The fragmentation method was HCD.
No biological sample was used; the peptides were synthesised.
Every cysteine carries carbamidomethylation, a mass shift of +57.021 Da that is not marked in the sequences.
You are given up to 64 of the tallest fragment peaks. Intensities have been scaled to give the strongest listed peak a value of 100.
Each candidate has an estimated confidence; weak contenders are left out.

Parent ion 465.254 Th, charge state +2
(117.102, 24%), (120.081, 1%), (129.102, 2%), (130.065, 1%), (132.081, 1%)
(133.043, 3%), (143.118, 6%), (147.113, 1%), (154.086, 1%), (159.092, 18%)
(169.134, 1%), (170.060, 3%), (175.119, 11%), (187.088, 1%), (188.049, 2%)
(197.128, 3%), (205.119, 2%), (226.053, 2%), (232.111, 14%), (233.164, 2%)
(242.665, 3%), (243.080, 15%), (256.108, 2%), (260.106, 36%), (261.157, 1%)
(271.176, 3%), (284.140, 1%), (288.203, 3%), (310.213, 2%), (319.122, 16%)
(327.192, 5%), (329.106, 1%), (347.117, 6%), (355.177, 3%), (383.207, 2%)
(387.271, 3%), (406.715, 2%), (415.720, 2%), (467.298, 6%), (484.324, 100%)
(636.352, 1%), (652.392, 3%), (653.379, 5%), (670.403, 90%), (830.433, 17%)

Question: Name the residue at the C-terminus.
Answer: R, arginine.

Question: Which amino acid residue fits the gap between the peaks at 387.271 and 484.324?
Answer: Subtraction gives 97.053, which matches the residue mass of proline (P) (97.053).

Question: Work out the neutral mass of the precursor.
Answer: By the relation M = (m/z − 1.00728) × 2, M is 928.493 Da.

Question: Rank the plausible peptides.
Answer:
1. VCWPVLR - confident, 99%

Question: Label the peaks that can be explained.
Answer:
m/z 133.043: imm. C(cam)
m/z 159.092: imm. W
m/z 169.134: PV-CO internal
m/z 175.119: y(1)
m/z 197.128: PV internal
m/z 232.111: a(2)
m/z 242.665: y(4)++
m/z 260.106: b(2)
m/z 271.176: y(2)-NH3
m/z 284.140: WP internal
m/z 288.203: y(2)
m/z 310.213: PVL internal
m/z 319.122: CW-CO internal
m/z 327.192: y(5)-NH3++
m/z 347.117: CW internal
m/z 383.207: WPV internal
m/z 387.271: y(3)
m/z 415.720: y(6)++
m/z 467.298: y(4)-NH3
m/z 484.324: y(4)
m/z 653.379: y(5)-NH3
m/z 670.403: y(5)
m/z 830.433: y(6)